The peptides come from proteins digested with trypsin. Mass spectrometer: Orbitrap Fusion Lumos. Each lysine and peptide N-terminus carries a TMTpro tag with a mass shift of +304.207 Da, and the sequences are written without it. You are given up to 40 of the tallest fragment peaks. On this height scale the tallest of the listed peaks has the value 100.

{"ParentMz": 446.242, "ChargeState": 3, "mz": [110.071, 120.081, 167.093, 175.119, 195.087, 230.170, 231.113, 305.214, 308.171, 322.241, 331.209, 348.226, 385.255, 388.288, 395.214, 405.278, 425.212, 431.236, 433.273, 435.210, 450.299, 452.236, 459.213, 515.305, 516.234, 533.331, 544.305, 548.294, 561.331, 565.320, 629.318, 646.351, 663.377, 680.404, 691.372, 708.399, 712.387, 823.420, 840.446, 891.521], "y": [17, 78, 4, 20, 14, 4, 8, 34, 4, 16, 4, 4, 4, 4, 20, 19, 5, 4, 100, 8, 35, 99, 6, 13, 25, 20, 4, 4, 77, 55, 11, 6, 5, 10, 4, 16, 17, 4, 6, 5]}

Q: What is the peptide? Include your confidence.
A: QQFLGHM[+15.9949]R - 99%

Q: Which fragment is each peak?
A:
| m/z | ion |
|---|---|
| 110.071 | Imm-H |
| 120.081 | Imm-F |
| 167.093 | int GH-28 |
| 175.119 | y1 |
| 195.087 | int GH |
| 305.214 | whole tag |
| 308.171 | int LGH |
| 395.214 | y3-64 |
| 405.278 | a1 |
| 433.273 | b1 |
| 452.236 | y4-64 |
| 459.213 | y3 |
| 516.234 | y4 |
| 533.331 | a2 |
| 544.305 | b2-17 |
| 561.331 | b2 |
| 565.320 | y5-64 |
| 629.318 | y5 |
| 680.404 | a3 |
| 691.372 | b3-17 |
| 708.399 | b3 |
| 712.387 | y6-64 |
| 840.446 | y7-64 |